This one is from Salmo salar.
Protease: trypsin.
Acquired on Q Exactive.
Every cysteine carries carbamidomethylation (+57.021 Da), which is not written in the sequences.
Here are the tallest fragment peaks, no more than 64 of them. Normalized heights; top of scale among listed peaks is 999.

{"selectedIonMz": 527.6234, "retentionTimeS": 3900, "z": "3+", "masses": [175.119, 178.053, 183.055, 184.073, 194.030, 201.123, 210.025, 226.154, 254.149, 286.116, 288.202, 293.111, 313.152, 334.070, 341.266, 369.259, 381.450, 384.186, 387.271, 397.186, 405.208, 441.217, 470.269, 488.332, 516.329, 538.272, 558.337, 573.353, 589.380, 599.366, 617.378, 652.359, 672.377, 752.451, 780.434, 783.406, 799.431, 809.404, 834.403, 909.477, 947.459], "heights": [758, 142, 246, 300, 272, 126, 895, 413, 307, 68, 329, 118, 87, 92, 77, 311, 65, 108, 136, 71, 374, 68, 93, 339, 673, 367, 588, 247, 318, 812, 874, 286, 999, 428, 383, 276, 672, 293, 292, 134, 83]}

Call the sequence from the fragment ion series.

The uncharged mass of the precursor at m/z 527.6234 (3+) is 1579.848 Da.

y ions read from the C-terminal end; the starting point is water plus a proton (19.018):
y1 175.119: +156.101 = R
y2 288.202: +113.083 = L/I
y3 387.271: +99.069 = V
y5 558.337: +171.066 = a mass that would fit G + N
y6 672.377: +114.040 = N
Intact peptide (MH+) less the final y ion: 908.48 = a stretch of undetermined residues

b ladder, starting at 1.007 for a proton, read from the N-terminus:
b 369.259: +368.252 = a stretch of undetermined residues
b 516.329: +147.070 = F
b 617.378: +101.049 = T
b 780.434: +163.056 = Y
b 909.477: +129.043 = E

Reading, N- to C-terminus: (368.252 Da)FTYEN(171.066 Da)VLR (unresolved stretches are given as masses). L = Leu or Ile.

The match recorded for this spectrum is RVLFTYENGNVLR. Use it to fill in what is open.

RVL weighs 368.254, for the gap of 368.252.
GN weighs 171.064, for the gap of 171.066.
The whole peptide comes to 1579.847 Da, against 1579.848 measured.

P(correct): 0.99
Annotation:
- 175.119: y_1
- 286.116: internal NGN
- 288.202: y_2
- 293.111: internal YE
- 341.266: a_3
- 369.259: b_3
- 387.271: y_3
- 488.332: a_4
- 516.329: b_4
- 558.337: y_5
- 589.380: a_5
- 599.366: b_5-H2O
- 617.378: b_5
- 672.377: y_6
- 780.434: b_6
- 783.406: y_7-H2O
- 909.477: b_7
- 947.459: y_8-NH3